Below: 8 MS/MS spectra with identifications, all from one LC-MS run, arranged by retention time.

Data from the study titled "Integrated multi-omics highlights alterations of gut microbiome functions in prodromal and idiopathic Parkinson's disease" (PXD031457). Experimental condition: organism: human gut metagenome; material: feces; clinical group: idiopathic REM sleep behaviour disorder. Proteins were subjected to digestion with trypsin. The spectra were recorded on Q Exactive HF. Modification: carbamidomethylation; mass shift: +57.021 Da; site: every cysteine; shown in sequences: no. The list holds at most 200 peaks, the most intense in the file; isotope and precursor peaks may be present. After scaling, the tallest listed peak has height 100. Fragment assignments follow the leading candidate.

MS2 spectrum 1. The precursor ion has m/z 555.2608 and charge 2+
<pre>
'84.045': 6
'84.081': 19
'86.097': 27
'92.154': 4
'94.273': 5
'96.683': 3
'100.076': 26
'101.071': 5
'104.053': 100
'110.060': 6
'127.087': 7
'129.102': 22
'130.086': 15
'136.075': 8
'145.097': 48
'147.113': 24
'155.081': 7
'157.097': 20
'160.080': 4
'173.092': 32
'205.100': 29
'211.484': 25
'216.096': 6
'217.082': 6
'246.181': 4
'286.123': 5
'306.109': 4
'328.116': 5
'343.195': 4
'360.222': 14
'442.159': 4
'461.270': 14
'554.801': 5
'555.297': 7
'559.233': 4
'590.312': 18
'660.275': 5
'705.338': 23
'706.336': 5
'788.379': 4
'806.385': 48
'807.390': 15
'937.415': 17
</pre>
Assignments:
  147.113 y1
  246.181 y2
  360.222 y3
  461.270 y4
  590.312 y5
  705.338 y6
  806.385 y7
  937.415 y8
  173.092 b2
  129.102 y1-H2O
  130.086 y1-NH3
  343.195 y3-NH3
  788.379 y7-H2O
  155.081 b2-H2O
  286.123 b3-H2O
  145.097 a2
  216.096 TN internal
  217.082 TD internal
  84.045 Imm-E-H2O
  84.081 Imm-K-NH3
  104.053 Imm-M
  706.336 y6 iso1
  807.390 y7 iso1
Proposed sequence: ATMTDETNVK, probability 99%
Modifications: none | Chemical formula: C44H76N12O19S

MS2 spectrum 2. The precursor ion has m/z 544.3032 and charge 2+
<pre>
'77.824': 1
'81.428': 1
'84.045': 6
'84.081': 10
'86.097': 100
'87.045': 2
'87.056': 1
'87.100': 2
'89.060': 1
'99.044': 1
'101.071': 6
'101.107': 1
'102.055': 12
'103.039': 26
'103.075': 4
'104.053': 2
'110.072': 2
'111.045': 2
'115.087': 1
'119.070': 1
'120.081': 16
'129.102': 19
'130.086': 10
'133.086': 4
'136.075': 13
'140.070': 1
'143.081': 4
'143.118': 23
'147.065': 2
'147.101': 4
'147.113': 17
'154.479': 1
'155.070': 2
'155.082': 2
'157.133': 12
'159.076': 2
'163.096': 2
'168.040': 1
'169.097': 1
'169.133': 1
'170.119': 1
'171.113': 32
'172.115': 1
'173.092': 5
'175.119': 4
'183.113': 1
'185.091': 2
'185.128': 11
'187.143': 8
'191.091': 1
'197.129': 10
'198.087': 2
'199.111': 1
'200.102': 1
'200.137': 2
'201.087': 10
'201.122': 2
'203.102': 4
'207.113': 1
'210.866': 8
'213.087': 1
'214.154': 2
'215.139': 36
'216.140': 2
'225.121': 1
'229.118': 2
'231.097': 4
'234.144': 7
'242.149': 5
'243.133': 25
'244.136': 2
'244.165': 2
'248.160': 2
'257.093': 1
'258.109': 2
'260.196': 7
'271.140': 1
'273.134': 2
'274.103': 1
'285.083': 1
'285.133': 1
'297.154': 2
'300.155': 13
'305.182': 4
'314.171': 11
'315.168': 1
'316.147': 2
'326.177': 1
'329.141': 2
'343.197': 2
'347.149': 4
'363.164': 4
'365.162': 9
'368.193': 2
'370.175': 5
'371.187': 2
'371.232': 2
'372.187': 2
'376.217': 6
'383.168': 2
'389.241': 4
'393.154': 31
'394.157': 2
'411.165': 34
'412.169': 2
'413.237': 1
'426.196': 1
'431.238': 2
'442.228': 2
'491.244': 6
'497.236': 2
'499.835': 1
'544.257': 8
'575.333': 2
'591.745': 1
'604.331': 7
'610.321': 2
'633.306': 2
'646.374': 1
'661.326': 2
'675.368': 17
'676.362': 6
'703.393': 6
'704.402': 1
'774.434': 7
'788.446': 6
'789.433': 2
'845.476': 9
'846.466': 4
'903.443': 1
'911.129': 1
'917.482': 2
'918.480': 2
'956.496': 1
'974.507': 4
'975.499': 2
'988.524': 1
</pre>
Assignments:
  147.113 y1
  234.144 y2
  305.182 y3
  376.217 y4
  491.244 y5
  604.331 y6
  675.368 y7
  788.446 y8
  917.482 y9
  988.524 y10
  171.113 b2
  300.155 b3
  413.237 b4
  129.102 y1-H2O
  130.086 y1-NH3
  143.118 a2
  258.109 DAA internal
  314.171 AEI internal
  84.045 Imm-E-H2O
  84.081 Imm-K-NH3
  86.097 Imm-L/I
  101.107 Imm-K
  102.055 Imm-E
  87.100 Imm-L/I iso1
  172.115 b2 iso1
  918.480 y9 iso1
Proposed sequence: VAEIALDAASK, probability 99%
Modifications: none | Chemical formula: C47H82N12O17

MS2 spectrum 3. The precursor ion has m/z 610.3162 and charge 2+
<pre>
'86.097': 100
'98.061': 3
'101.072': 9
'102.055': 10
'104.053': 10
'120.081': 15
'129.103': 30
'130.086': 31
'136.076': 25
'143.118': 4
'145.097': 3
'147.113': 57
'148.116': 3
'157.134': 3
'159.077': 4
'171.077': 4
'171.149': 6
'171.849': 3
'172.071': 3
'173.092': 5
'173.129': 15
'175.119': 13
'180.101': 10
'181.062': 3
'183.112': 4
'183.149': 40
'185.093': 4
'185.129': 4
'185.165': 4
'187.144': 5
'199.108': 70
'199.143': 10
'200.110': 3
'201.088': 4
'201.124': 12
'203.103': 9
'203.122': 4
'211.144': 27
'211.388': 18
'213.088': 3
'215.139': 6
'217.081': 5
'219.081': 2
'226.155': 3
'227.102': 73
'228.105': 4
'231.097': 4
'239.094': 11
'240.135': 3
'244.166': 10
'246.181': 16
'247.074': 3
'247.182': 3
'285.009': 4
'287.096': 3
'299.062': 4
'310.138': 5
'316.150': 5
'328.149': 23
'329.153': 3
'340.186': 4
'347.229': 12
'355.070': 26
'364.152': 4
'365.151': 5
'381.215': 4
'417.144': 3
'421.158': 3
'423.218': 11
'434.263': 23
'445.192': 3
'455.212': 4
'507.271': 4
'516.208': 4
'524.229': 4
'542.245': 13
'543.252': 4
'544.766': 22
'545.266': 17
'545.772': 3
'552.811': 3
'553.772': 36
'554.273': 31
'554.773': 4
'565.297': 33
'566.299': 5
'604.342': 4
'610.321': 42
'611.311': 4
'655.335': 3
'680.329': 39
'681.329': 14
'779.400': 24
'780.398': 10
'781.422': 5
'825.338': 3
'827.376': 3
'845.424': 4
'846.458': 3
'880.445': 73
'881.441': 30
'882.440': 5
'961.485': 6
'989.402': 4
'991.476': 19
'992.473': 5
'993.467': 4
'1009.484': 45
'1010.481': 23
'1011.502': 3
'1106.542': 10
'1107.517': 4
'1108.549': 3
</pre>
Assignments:
  147.113 y1
  246.181 y2
  347.229 y3
  434.263 y4
  565.297 y5
  680.329 y6
  779.400 y7
  880.445 y8
  1009.484 y9
  1106.542 y10
  553.772 y10²⁺
  211.144 b2
  340.186 b3
  655.335 b6
  129.103 y1-H2O
  130.086 y1-NH3
  991.476 y9-H2O
  544.766 y10-H2O²⁺
  423.218 b4-H2O
  183.149 a2
  173.129 TV-CO internal
  183.112 TV-H2O internal
  199.108 PE-CO internal
  201.124 TV internal
  203.103 ET-CO internal
  213.088 ET-H2O internal
  219.081 MS internal
  227.102 PE internal
  231.097 ET internal
  247.074 DM internal
  310.138 PET-H2O internal
  316.150 TVD internal
  328.149 PET internal
  445.192 ETVD internal
  542.245 PETVD internal
  86.097 Imm-L/I
  102.055 Imm-E
  104.053 Imm-M
  148.116 y1 iso1
  200.110 PE-CO internal iso1
  228.105 PE internal iso1
  247.182 y2 iso1
  329.153 PET internal iso1
  543.252 PETVD internal iso1
  545.266 y10-H2O²⁺ iso1
  545.772 y10-H2O²⁺ iso2
  554.273 y10²⁺ iso1
  554.773 y10²⁺ iso2
  566.299 y5 iso1
  681.329 y6 iso1
  780.398 y7 iso1
  881.441 y8 iso1
  882.440 y8 iso2
  992.473 y9-H2O iso1
  1010.481 y9 iso1
Proposed sequence: LPETVDMSTVK, probability 99%
Modifications: none | Chemical formula: C52H90N12O19S

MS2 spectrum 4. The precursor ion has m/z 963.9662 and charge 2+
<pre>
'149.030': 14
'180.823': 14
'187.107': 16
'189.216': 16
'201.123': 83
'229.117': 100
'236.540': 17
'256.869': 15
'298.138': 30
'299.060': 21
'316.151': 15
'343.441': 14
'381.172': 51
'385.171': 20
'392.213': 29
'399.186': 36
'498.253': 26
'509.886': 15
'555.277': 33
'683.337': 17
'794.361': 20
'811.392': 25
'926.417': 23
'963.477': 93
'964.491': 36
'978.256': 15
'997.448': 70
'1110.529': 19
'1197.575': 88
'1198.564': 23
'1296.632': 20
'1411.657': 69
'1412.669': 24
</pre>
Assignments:
  392.213 y4
  555.277 y5
  683.337 y6
  811.392 y7
  926.417 y8
  997.448 y9
  1110.529 y10
  1197.575 y11
  1296.632 y12
  1411.657 y13
  229.117 b2
  316.151 b3
  794.361 y7-NH3
  298.138 b3-H2O
  399.186 b4-H2O
  498.253 b5-H2O
  201.123 a2
  187.107 VS internal
  1412.669 y13 iso1
Proposed sequence: DLSTVDVSIADQQYTGSK, probability 99%
Modifications: none | Chemical formula: C81H131N21O33

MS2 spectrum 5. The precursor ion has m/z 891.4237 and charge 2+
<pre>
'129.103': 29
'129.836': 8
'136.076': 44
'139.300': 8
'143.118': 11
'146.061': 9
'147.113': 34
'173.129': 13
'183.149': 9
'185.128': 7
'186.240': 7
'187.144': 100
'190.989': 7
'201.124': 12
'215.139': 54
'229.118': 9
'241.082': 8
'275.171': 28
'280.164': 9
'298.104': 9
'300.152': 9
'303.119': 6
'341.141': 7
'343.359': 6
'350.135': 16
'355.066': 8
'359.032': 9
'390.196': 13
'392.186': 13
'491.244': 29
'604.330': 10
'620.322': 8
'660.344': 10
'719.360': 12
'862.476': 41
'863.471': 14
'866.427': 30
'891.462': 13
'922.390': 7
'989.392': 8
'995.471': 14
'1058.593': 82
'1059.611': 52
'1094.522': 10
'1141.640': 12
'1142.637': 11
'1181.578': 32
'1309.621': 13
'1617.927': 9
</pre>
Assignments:
  147.113 y1
  275.171 y3
  390.196 y4
  491.244 y5
  604.330 y6
  719.360 y7
  866.427 y8
  995.471 y9
  1094.522 y10
  1181.578 y11
  1309.621 y13
  215.139 b2
  129.103 y1-H2O
  201.124 y2-NH3
  187.144 a2
  229.118 VE internal
Proposed sequence: TLEEGASVEFDITDGAK, probability 99%
Modifications: none | Chemical formula: C76H120N18O31

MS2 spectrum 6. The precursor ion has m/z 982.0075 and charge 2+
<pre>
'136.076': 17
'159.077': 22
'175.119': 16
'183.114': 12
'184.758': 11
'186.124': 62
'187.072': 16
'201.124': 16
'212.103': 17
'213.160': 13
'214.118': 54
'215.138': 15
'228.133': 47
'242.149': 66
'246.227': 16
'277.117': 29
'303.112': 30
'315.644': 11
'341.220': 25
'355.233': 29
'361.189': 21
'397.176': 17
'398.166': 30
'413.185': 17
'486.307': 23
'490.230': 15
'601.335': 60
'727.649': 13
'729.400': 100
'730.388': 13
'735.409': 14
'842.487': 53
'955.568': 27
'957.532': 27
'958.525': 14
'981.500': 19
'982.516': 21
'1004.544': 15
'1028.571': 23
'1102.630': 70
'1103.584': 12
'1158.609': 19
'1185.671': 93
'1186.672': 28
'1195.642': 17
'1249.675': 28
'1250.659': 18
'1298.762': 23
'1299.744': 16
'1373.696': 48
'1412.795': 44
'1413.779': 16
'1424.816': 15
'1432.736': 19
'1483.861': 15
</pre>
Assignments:
  175.119 y1
  601.335 y5
  729.400 y6
  842.487 y7
  955.568 y8
  1102.630 y9
  1249.675 y10
  187.072 b2
  1185.671 y10-CH4SO
  1298.762 y11-CH4SO
  1412.795 y12-CH4SO
  730.388 y12-NH3²⁺
  398.166 b4-H2O
  159.077 a2
  355.233 LIQ internal
  1186.672 y10-CH4SO iso1
Proposed sequence: DAQTANIM(+15.99)FLIQQANLR, probability 99%
Modifications: oxidation on M8 | Chemical formula: C84H139N25O27S

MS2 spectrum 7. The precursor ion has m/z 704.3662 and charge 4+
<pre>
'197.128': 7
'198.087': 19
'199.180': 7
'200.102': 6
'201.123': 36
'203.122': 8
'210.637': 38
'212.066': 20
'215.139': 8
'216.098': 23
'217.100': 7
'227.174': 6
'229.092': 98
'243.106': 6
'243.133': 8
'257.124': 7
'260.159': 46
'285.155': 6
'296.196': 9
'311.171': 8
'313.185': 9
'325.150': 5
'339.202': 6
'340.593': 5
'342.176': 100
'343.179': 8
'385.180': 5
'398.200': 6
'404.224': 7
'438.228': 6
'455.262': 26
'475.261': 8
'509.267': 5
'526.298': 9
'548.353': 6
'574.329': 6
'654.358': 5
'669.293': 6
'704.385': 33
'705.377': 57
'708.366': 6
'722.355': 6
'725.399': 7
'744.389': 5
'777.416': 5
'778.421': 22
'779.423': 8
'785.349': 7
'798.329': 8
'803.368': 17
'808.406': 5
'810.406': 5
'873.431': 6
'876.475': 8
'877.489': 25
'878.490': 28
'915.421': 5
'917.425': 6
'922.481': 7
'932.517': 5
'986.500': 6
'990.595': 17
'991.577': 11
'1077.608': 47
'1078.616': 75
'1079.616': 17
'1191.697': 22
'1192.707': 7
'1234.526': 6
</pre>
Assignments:
  260.159 y2
  229.092 b2
  342.176 b3
  455.262 b4
  526.298 b5
  654.358 b6
  725.399 b7
  243.133 y2-NH3
  212.066 b2-NH3
  325.150 b3-NH3
  438.228 b4-NH3
  509.267 b5-NH3
  708.366 b7-NH3
  257.124 QAG internal
  285.155 QGV internal
  313.185 LAQ internal
  385.180 QAGQ internal
  343.179 b3 iso1
Proposed sequence: NNILAQAGQSM(+15.99)LAQANQSTQGVLSLLQ, probability 90%
Modifications: oxidation on M11 | Chemical formula: C117H200N36O42S

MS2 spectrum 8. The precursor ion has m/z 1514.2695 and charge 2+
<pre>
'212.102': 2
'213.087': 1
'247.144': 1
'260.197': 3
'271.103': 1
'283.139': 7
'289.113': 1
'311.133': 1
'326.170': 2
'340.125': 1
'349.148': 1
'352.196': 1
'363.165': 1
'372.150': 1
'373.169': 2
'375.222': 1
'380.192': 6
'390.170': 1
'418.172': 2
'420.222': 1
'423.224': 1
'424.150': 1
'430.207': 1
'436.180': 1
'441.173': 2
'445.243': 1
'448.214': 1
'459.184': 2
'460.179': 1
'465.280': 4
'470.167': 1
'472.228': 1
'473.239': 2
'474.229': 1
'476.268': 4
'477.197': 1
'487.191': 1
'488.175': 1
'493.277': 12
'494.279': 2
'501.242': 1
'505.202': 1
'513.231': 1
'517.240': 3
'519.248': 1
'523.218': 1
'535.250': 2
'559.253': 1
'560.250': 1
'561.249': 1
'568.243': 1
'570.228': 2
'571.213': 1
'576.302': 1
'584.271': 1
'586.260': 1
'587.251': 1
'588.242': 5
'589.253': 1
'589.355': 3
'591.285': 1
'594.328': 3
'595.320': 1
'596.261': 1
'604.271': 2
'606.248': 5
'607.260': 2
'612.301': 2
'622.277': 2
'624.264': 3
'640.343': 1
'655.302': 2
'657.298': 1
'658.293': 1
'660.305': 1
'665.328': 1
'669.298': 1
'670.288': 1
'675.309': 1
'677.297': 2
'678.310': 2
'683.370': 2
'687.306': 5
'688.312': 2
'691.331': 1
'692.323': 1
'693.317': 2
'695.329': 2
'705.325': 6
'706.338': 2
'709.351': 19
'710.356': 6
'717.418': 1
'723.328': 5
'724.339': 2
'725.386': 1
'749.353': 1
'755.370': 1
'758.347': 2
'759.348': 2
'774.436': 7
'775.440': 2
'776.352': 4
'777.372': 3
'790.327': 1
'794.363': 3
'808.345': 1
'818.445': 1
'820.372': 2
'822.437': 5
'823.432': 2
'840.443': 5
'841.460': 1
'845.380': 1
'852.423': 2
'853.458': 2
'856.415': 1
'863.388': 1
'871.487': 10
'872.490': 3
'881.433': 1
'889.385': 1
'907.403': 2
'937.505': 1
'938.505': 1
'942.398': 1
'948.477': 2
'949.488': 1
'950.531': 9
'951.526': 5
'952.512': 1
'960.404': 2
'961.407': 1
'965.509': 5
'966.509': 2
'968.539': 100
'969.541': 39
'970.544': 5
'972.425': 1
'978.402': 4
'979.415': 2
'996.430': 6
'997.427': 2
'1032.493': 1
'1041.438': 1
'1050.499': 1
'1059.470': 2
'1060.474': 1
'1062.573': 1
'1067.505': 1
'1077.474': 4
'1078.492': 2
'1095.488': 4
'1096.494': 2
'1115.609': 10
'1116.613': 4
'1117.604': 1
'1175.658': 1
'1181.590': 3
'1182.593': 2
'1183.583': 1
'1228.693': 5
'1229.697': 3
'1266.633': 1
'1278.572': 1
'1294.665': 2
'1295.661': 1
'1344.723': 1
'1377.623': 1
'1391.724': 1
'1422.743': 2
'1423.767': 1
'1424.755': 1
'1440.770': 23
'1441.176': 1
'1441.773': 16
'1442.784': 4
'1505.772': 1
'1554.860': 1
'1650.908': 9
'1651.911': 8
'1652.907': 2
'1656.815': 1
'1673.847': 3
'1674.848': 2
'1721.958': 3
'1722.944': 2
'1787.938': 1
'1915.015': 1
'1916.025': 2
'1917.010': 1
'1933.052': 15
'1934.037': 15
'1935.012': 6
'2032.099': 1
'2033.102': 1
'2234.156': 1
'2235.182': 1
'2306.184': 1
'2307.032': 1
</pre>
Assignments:
  260.197 y2
  375.222 y3
  476.268 y4
  589.355 y5
  717.418 y6
  774.436 y7
  871.487 y8
  968.539 y9
  1115.609 y10
  1228.693 y11
  1440.770 y13
  1650.908 y15
  1721.958 y16
  1933.052 y18
  2032.099 y19
  2234.156 y21
  477.197 b6
  624.264 b7
  723.328 b8
  794.363 b9
  996.430 b11
  1095.488 b12
  1377.623 b15
  950.531 y9-H2O
  1915.015 y18-H2O
  1916.025 y18-NH3
  372.150 b5-H2O
  459.184 b6-H2O
  606.248 b7-H2O
  705.325 b8-H2O
  776.352 b9-H2O
  863.388 b10-H2O
  978.402 b11-H2O
  1077.474 b12-H2O
  1067.505 a12
  1505.772 precursor-NH3²⁺
  212.102 PN internal
  213.087 PD internal
  247.144 FV internal
  283.139 PNA internal
  289.113 SSGG internal
  326.170 IPD internal
  349.148 GGSF internal
  373.169 VASD internal
  380.192 PNAP internal
  423.224 PIPD internal
  473.239 PDLF internal
  493.277 PNAPI internal
  594.328 PPGQIT internal
  612.301 PGQITD internal
  683.370 PIPDLF internal
  494.279 PNAPI internal iso1
  775.440 y7 iso1
  872.490 y8 iso1
  951.526 y9-H2O iso1
  969.541 y9 iso1
  970.544 y9 iso2
  997.427 b11 iso1
  1096.494 b12 iso1
  1116.613 y10 iso1
  1229.697 y11 iso1
  1441.773 y13 iso1
  1442.784 y13 iso2
  1651.911 y15 iso1
  1652.907 y15 iso2
  2033.102 y19 iso1
Proposed sequence: TSSGGSFVASDVPNAPIPDLFPPGQITDLK, probability 99%
Modifications: none | Chemical formula: C136H211N33O45